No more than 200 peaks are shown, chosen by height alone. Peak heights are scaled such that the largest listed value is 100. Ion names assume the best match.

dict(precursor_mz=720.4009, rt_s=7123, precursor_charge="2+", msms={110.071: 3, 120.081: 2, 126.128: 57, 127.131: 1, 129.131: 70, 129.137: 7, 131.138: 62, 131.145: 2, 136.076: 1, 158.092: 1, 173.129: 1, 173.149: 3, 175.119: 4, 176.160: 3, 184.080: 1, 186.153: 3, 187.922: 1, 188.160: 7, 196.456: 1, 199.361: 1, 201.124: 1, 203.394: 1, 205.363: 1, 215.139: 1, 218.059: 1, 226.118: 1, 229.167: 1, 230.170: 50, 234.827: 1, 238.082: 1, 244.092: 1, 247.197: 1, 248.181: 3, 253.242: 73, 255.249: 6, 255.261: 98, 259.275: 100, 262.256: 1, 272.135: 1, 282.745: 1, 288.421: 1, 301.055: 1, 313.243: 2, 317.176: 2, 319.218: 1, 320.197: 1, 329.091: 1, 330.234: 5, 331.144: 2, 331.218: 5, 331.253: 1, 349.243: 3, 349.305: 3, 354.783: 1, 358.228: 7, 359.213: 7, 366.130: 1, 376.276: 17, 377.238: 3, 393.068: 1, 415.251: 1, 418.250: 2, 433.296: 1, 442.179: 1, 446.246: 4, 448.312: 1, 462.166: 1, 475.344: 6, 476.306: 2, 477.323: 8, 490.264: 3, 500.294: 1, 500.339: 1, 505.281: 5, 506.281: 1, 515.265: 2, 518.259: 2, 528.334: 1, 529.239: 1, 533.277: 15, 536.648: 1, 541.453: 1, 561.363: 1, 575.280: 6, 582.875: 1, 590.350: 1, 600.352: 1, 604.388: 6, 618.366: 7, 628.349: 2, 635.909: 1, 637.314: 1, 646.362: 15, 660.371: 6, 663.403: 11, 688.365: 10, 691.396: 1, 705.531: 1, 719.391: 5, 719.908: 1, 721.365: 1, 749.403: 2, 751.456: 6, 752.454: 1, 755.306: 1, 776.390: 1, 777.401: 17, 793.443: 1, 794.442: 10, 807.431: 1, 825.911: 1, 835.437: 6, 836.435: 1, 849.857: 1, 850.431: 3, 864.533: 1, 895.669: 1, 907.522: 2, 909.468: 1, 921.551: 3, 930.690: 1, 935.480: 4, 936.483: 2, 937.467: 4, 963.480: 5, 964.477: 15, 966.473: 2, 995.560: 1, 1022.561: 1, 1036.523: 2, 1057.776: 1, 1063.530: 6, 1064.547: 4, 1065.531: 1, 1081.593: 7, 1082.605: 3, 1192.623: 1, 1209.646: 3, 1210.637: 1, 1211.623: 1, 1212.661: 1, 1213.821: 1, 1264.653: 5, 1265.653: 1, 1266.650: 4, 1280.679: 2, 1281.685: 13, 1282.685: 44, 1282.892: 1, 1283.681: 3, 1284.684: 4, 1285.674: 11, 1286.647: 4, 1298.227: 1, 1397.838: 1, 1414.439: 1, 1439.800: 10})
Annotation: 126.128 [reporter ion] | 127.131 [reporter ion] | 129.131 [reporter ion] | 129.137 [reporter ion] | 131.138 [reporter ion] | 131.145 [reporter ion] | 230.170 [whole tag] | 331.218 [a1] | 359.213 [b1] | 376.276 [y1] | 418.250 [a2] | 446.246 [b2] | 477.323 [y2] | 505.281 [a3] | 506.281 [a3 M+1] | 515.265 [b3-H2O] | 533.277 [b3] | 618.366 [a4] | 628.349 [b4-H2O] | 646.362 [b4] | 663.403 [y3] | 749.403 [a5] | 777.401 [b5] | 794.442 [y4] | 907.522 [y5] | 935.480 [a6] | 936.483 [a6 M+1] | 963.480 [b6] | 1081.593 [y7] | 1082.605 [y7 M+1] | 1439.800 [p]
Peptide: [TMT6plex]-ESSIMWTK[TMT6plex] [0.99]
PTMs: a TMT 6/10/11-plex tag on the N-terminus and a TMT 6/10/11-plex tag on K8 | Formula: C59[13C]8H108N12[15N]2O18S | Source protein: Dynein intermediate chain 2, axonemal (MGAL_10B003073, A0A8B6HJV7) | Species: Mytilus galloprovincialis | Measured neutral mass: 1438.787 Da

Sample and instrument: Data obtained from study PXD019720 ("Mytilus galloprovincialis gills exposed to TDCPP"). Origin (species): Mytilus galloprovincialis. The sample: run type: fraction series; material: gills; mixed conditions: control, solvent control (acetone) and TDCPP 10 µg/L at 7 and 28 days; extract: high pH reversed-phase peptide fraction; fraction: fraction 6. Enzyme used for proteolysis: trypsin. The mass spectrometer used for acquisition was LTQ Orbitrap Elite.